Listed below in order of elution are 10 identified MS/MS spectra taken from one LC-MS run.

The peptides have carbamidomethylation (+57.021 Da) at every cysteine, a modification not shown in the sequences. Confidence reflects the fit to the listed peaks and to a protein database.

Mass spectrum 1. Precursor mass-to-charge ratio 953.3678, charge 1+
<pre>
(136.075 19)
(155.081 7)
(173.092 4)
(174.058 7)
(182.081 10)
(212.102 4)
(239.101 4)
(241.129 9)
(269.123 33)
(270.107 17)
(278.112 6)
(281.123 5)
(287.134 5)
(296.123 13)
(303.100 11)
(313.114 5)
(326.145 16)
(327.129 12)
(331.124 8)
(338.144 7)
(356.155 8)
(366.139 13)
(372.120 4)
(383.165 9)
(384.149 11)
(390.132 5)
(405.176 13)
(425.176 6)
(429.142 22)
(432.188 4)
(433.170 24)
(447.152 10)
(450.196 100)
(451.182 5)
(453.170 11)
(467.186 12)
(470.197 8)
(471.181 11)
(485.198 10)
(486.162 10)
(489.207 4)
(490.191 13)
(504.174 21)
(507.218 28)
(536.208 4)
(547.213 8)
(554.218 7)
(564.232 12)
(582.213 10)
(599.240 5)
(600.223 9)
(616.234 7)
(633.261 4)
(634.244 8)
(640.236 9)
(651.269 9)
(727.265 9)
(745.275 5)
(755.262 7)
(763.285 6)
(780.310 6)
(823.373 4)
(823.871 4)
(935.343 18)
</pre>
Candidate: [Acetyl]-MESGGPGNY - 99%
Monoisotopic mass: 952.3596 Da
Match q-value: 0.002
Annotated peaks:
136.075  immonium Y
155.081  GP internal
174.058  b1
182.081  y1
212.102  GGP internal
269.123  PGN internal
278.112  y2-H2O
296.123  y2
303.100  b2
326.145  GPGN internal
331.124  ESGG internal
390.132  b3
429.142  b4-H2O
432.188  y4-H2O
433.170  y4-NH3
447.152  b4
450.196  y4
486.162  b5-H2O
490.191  y5-NH3
504.174  b5
507.218  y5
547.213  y6-NH3
564.232  y6
633.261  y7-H2O
634.244  y7-NH3
640.236  b7-H2O
651.269  y7
755.262  b8-NH3
763.285  y8-NH3
780.310  y8
935.343  precursor-H2O

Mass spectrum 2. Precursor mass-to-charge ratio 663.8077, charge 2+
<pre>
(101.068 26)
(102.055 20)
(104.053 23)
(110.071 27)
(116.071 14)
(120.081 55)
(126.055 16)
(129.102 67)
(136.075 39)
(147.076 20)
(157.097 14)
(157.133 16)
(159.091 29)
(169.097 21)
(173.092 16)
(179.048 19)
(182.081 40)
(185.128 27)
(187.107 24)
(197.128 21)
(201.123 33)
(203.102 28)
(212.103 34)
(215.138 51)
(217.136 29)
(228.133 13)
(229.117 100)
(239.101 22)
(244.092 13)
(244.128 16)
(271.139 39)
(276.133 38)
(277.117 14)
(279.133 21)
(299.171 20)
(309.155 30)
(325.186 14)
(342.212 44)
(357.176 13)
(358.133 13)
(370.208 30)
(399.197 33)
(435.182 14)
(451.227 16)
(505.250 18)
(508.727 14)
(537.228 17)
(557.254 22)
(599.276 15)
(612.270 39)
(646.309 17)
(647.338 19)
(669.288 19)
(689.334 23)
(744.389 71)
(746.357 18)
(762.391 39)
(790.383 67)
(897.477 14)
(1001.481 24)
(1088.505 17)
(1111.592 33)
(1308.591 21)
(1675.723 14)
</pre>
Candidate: RPSFSNTPNSGY - 90%
Monoisotopic mass: 1325.6000 Da
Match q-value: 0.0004
Annotated peaks:
120.081  immonium F
136.075  immonium Y
182.081  y1
239.101  y2
537.228  y5
689.334  b6
762.391  a7
790.383  b7
1001.481  b9
1088.505  b10

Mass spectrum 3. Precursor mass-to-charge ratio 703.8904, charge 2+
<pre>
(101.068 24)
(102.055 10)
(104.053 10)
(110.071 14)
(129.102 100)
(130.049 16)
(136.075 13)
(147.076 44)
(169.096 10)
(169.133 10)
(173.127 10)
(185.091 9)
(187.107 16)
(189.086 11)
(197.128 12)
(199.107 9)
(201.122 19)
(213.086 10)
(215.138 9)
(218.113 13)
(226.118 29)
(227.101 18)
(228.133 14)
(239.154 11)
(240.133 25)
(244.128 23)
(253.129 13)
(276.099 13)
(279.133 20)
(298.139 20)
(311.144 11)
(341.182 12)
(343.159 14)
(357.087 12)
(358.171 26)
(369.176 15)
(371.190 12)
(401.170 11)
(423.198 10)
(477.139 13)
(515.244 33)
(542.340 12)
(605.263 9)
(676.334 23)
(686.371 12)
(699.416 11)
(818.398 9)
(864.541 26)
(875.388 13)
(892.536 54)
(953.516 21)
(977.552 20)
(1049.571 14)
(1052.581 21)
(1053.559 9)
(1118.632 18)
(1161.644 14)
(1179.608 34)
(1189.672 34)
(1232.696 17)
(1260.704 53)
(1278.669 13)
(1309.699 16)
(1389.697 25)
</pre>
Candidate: KVASRPGPVPEAAQ - 99%
Monoisotopic mass: 1405.7678 Da
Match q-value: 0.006
Annotated peaks:
102.055  immonium E
130.049  y1-NH3
147.076  y1
218.113  y2
298.139  PEA internal
369.176  PEAA internal
401.170  y4-NH3
515.244  y5
542.340  b5
864.541  a9
892.536  b9
1118.632  b11
1179.608  y12
1189.672  b12
1260.704  b13
1278.669  y13

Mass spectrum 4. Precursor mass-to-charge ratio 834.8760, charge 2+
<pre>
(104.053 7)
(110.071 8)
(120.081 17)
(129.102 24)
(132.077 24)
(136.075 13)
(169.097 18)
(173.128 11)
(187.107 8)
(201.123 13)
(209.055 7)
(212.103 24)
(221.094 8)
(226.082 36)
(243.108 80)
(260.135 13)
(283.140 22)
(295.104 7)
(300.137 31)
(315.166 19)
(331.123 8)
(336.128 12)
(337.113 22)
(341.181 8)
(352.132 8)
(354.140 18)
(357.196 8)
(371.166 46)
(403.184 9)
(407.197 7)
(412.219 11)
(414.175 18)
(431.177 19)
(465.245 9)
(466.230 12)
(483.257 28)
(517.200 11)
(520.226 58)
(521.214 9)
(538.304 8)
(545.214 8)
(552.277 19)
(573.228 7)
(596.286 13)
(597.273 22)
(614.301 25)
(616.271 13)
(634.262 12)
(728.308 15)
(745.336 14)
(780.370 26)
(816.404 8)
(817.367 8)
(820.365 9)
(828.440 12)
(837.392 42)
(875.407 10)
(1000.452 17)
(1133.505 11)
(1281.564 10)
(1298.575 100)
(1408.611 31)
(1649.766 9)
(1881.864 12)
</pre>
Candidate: NQQPSNYGPMKSGNF - 90%
Monoisotopic mass: 1667.7362 Da
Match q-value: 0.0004
Annotated peaks:
104.053  immonium M
120.081  immonium F
136.075  immonium Y
221.094  YG internal
226.082  b2-NH3
243.108  b2
354.140  b3-NH3
357.196  PMK internal
371.166  b3
552.277  y5
616.271  PSNYGP internal
780.370  y7
820.365  y8-NH3
837.392  y8
1000.452  y9
1281.564  y12-NH3
1298.575  y12

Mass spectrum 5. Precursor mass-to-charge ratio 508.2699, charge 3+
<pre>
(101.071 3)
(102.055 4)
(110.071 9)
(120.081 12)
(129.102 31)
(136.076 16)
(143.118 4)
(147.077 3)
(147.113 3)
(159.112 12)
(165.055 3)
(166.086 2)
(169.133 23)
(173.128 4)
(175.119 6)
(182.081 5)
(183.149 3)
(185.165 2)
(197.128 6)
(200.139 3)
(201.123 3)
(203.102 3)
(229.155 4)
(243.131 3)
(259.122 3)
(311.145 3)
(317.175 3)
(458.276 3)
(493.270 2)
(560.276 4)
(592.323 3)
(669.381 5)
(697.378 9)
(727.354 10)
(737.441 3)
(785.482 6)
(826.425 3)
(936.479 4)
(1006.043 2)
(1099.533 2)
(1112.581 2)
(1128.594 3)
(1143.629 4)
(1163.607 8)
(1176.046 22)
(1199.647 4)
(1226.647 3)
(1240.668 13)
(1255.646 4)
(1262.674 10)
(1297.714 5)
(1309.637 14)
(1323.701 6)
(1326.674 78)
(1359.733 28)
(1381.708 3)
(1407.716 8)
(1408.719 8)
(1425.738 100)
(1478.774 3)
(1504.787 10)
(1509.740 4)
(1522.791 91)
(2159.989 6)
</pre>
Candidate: PVARSWVCRKTY - 99%
Monoisotopic mass: 1521.7875 Da
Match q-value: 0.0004
Annotated peaks:
136.076  immonium Y
169.133  a2
182.081  y1
197.128  b2
669.381  a6
697.378  b6
727.354  y5
826.425  y6
1099.533  y8
1112.581  b9
1240.668  b10
1255.646  y9
1309.637  y10-NH3
1323.701  b11-H2O
1326.674  y10
1407.716  y11-H2O
1408.719  y11-NH3
1425.738  y11
1522.791  precursor

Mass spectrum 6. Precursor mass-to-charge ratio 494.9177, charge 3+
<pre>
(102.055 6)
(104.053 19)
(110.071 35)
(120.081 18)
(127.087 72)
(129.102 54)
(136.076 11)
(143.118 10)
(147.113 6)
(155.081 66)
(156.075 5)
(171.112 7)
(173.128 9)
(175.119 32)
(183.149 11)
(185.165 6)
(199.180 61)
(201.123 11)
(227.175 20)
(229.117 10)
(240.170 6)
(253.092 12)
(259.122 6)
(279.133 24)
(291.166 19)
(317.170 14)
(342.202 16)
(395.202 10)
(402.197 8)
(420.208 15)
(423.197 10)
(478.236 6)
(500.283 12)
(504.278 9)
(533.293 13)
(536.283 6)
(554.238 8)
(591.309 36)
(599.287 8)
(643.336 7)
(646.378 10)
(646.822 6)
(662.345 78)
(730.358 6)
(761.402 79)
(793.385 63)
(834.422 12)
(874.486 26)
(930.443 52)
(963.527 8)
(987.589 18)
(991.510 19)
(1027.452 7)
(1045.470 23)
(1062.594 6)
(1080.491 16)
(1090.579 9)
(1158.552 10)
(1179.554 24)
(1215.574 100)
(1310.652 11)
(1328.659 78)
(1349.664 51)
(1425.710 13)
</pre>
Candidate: GPLGLDHMASSIER - 99%
Monoisotopic mass: 1481.7297 Da
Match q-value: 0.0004
Annotated peaks:
102.055  immonium E
104.053  immonium M
110.071  immonium H
127.087  a2
143.118  LG-CO internal
155.081  b2
171.112  LG internal
173.128  SI-CO internal
175.119  y1
201.123  SI internal
229.117  LD internal
240.170  a3
253.092  DH internal
402.197  b8-H2O(2+)
423.197  GLDH internal
504.278  y4
591.309  y5
599.287  y11-H2O(2+)
662.345  y6
793.385  y7
930.443  y8
1027.452  y9-H2O
1045.470  y9
1158.552  y10
1215.574  y11
1310.652  y12-H2O
1328.659  y12
1425.710  y13

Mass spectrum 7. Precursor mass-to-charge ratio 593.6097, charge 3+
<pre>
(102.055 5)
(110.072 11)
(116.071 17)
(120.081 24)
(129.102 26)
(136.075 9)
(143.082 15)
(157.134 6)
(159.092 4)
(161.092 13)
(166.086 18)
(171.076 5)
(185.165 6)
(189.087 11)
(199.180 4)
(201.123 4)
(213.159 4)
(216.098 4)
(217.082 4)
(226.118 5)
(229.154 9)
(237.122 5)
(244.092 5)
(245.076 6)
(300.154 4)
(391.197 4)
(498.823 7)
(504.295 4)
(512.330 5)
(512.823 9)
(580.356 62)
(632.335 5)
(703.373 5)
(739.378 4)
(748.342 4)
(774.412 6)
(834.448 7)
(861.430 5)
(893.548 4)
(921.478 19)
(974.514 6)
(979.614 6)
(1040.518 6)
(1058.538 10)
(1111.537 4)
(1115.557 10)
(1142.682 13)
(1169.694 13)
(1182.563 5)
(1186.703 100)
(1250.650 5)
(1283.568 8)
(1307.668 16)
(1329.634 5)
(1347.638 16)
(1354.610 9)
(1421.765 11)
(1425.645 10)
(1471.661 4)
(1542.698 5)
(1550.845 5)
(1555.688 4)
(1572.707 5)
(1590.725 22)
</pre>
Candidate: STNETMGHSADRLAAAF - 99%
Monoisotopic mass: 1777.8053 Da
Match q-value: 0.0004
Annotated peaks:
102.055  immonium E
110.072  immonium H
120.081  immonium F
161.092  a2
166.086  y1
171.076  b2-H2O
189.087  b2
237.122  y2
834.448  y8
921.478  y9
1040.518  y10-H2O
1058.538  y10
1115.557  y11
1329.634  y13-H2O
1347.638  y13
1471.661  b14
1542.698  b15
1572.707  y15-H2O
1590.725  y15

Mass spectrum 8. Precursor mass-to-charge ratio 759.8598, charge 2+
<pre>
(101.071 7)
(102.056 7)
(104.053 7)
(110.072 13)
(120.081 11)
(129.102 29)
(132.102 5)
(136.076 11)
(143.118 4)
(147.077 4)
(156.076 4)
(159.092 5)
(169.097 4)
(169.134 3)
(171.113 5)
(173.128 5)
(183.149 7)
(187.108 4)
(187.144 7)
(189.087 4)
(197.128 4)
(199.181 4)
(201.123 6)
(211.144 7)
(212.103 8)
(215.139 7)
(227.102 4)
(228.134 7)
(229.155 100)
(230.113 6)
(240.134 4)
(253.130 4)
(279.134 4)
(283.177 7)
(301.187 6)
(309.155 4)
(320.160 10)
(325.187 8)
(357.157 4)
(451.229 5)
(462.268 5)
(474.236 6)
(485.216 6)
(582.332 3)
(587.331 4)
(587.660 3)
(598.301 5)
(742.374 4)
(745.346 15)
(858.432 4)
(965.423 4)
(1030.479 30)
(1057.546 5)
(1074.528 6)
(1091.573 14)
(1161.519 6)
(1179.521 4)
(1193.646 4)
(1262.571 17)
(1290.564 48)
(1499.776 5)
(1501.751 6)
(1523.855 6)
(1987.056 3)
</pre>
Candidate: TLDRSGDLGDMEPL - 99%
Monoisotopic mass: 1517.7032 Da
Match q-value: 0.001
Annotated peaks:
102.056  immonium E
104.053  immonium M
132.102  y1
143.118  LG-CO internal
171.113  LG internal
187.144  a2
197.128  b2-H2O
211.144  y2-H2O
215.139  b2
227.102  EP internal
229.155  y2
745.346  b7
858.432  b8
1030.479  b10
1161.519  b11
1262.571  a12
1290.564  b12

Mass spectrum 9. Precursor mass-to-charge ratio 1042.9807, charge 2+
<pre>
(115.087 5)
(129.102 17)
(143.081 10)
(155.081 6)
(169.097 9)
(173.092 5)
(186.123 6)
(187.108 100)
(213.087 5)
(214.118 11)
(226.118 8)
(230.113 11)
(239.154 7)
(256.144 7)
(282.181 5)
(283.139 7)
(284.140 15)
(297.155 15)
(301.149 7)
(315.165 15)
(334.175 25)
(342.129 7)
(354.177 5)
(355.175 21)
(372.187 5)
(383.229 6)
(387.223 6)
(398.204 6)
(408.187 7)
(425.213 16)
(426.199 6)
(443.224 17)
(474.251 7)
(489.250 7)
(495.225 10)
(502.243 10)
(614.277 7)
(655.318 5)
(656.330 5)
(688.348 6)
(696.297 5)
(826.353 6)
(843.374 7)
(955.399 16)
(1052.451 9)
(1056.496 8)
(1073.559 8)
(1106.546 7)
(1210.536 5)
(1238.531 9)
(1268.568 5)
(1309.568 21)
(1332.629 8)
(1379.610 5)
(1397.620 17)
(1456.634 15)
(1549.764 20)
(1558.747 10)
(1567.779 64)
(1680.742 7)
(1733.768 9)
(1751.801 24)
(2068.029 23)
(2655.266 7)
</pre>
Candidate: AAATQPDGKDTPDEPWAFPA - 99%
Monoisotopic mass: 2083.9487 Da
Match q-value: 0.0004
Annotated peaks:
115.087  a2
143.081  b2
155.081  AT-H2O internal
169.097  y2-H2O
173.092  AT internal
186.123  a3
187.108  y2
213.087  PD internal
214.118  b3
226.118  QP internal
230.113  TQ internal
256.144  PW-CO internal
283.139  ATQ-H2O internal
284.140  PW internal
297.155  b4-H2O
301.149  ATQ internal
315.165  b4
334.175  y3
342.129  PDE internal
355.175  PWA internal
372.187  AATQ internal
398.204  ATQP internal
425.213  b5-H2O
426.199  b5-NH3
443.224  b5
502.243  PWAF internal
614.277  PDGKDT internal
688.348  y6
696.297  PDEPWA internal
1056.496  b11
1268.568  b13
1379.610  b14-H2O
1397.620  b14
1680.742  b16
1733.768  b17-H2O
1751.801  b17

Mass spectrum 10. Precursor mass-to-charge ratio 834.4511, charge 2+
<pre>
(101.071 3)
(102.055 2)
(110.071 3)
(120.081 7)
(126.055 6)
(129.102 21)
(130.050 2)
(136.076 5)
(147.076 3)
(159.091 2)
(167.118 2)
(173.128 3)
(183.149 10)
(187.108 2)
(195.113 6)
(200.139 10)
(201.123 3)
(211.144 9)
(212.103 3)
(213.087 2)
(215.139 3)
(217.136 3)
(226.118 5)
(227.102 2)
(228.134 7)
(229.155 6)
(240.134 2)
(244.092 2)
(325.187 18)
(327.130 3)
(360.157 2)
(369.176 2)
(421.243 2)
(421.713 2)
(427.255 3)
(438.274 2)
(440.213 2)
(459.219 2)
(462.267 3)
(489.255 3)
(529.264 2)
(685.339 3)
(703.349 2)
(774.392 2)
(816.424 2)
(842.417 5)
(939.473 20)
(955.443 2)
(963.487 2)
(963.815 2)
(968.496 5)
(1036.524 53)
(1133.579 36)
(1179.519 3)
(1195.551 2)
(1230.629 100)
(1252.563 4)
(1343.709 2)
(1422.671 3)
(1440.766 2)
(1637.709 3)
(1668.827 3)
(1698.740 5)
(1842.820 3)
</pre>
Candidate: NLPLPPPPPPRGGDLM - 90%
Monoisotopic mass: 1666.8865 Da
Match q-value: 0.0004
Annotated peaks:
167.118  PP-CO internal
183.149  LP-CO internal
195.113  PP internal
200.139  a2
211.144  LP internal
228.134  b2
325.187  b3
360.157  y3-H2O
421.243  b4-NH3
421.713  y8(2+)
438.274  b4
842.417  y8
939.473  y9
1036.524  y10
1133.579  y11
1230.629  y12
1343.709  y13
1440.766  y14

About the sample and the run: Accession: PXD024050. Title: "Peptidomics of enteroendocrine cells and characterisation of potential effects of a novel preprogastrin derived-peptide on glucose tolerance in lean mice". organism=Mus musculus. Proteolytic digestion was not part of the sample preparation. The peptides were measured on Q Exactive.